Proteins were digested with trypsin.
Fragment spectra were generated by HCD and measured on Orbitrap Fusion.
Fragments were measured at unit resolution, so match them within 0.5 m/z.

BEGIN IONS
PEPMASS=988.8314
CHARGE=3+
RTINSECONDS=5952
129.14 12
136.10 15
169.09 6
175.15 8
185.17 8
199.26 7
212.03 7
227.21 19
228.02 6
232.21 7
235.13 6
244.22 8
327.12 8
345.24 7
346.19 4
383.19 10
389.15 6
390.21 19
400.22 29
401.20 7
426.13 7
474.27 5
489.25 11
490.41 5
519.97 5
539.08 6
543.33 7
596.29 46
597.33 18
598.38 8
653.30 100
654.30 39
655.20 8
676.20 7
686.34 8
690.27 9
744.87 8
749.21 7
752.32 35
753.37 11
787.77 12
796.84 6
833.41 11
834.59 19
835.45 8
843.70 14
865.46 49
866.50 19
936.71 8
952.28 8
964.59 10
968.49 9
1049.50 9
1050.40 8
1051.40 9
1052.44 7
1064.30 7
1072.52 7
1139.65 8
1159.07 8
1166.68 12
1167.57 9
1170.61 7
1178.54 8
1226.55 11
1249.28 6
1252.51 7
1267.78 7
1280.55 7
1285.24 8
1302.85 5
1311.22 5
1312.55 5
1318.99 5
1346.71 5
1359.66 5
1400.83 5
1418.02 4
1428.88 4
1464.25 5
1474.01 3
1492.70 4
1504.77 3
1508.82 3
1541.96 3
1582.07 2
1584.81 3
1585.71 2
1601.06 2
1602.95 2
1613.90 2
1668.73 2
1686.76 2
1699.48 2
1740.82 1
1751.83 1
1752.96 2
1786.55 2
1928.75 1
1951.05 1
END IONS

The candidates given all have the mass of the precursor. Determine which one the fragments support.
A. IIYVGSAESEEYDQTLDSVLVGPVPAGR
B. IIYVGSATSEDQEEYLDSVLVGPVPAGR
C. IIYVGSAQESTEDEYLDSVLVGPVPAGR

Answer A: IIYVGSAESEEYDQTLDSVLVGPVPAGR.

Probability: 0.99
Annotation: 653.30 [y7] | 865.46 [y9] | 596.29 [y6] | 654.30 [y7 iso1] | 752.32 [y8] | 400.22 [y4] | 227.21 [b2] | 866.50 [y9 iso1] | 390.21 [b3] | 834.59 [b15-H2O++] | 597.33 [y6 iso1] | 136.10 [immonium Y] | 843.70 [b15++] | 1166.68 [y12 or y22++] | 753.37 [y8 iso1] | 833.41 [b8] | 489.25 [b4] | 964.59 [y10] | 383.19 [y4-NH3] | 1049.50 [b10] | 327.12 [y7++] | 175.15 [y1] | 1178.54 [b11] | 686.34 [b7-H2O] | 199.26 [a2] | 232.21 [y2] | 401.20 [y4 iso1] | 1584.81 [b14] | 1508.82 [y15] | 1585.71 [b14 iso1] | 1668.73 [b15-NH3]